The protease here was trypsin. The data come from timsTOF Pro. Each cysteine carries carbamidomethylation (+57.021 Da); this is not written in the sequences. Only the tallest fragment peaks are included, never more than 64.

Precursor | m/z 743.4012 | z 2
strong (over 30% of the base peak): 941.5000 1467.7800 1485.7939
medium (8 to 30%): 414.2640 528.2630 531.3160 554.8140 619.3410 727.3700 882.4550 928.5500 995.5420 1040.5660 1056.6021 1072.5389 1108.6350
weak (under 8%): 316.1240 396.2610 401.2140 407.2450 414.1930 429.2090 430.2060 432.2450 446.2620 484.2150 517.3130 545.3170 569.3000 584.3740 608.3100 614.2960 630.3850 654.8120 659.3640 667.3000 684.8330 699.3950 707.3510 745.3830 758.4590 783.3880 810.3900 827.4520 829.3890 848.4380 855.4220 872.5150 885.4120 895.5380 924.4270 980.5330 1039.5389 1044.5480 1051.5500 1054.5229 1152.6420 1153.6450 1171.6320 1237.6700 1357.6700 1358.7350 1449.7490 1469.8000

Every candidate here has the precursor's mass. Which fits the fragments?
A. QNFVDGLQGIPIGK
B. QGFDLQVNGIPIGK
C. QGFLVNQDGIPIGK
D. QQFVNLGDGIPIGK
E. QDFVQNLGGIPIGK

The peptide is QGFLVNQDGIPIGK (C). b and y ions matched to peaks: 3 for A, 4 for B, 10 for C, 4 for D and 3 for E.

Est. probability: 0.99
Peak identities:
1485.7939  p
941.5000  y9
414.2640  y4
1040.5660  y10
1072.5389  b10
1153.6450  y11
584.3740  y6
545.3170  b5
1054.5229  b10-H2O
659.3640  b6
885.4120  b8-NH3
517.3130  a5
396.2610  y4-H2O
1044.5480  a10
316.1240  b3-NH3
699.3950  y7
827.4520  y8
414.1930  internal QDGI
429.2090  b4-NH3